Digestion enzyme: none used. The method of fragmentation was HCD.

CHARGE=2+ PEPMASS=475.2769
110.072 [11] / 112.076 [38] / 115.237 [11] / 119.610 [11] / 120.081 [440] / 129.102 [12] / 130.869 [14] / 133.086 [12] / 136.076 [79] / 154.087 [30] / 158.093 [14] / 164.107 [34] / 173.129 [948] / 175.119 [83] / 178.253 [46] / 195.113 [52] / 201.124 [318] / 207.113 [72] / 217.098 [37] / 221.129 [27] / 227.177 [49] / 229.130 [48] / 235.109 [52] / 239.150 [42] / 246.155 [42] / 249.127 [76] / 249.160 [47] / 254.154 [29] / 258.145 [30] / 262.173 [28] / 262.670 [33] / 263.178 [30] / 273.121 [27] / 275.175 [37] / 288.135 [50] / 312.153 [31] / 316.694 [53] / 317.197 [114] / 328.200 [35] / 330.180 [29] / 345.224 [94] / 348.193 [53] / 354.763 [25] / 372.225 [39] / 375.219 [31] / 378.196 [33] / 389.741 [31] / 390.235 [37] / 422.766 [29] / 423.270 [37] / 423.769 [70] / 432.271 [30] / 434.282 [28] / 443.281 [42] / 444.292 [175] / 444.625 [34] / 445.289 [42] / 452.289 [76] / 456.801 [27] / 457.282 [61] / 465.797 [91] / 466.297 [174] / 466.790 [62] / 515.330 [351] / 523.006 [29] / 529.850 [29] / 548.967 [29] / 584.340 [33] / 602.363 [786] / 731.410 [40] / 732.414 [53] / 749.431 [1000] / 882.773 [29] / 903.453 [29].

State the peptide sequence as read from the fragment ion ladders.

The precursor's neutral mass is 948.539 Da, given m/z 475.2769 and charge 2+.

With water plus a proton (19.018) as the starting point, the y ladder from the C-terminus reads:
y1 175.119: +156.101 = R
y2 246.155: +71.036 = A
y3 345.224: +99.069 = V
y4 444.292: +99.068 = V
y5 515.330: +71.038 = A
y6 602.363: +87.033 = S
y7 749.431: +147.068 = F
Between the last y ion and the whole peptide (MH+): 200.12 = a gap, perhaps L/I + S, or T + V

b series, read from the N-terminus, beginning at a proton (1.007):
b2 201.124: +200.117 = a gap, perhaps L/I + S, or T + V
b3 348.193: +147.069 = F

Together the steps give <200.117>FSAVVAR, with each open stretch written as its mass.

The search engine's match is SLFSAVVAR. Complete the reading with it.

200.117 Da is SL, whose residues add up to 200.116.
The whole peptide comes to 948.539 Da, against 948.539 measured.

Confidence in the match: 0.99
Annotation:
mz,ion
749.431,y7
173.129,a2
602.363,y6
120.081,Imm-F
515.330,y5
201.124,b2
444.292,y4
345.224,y3
175.119,y1
207.113,int. FS-CO
348.193,b3
235.109,int. FS
229.130,y2-NH3
246.155,y2
217.098,int. FS-H2O
328.200,y3-NH3
375.219,y7++
258.145,int. SAV
330.180,b3-H2O
158.093,y1-NH3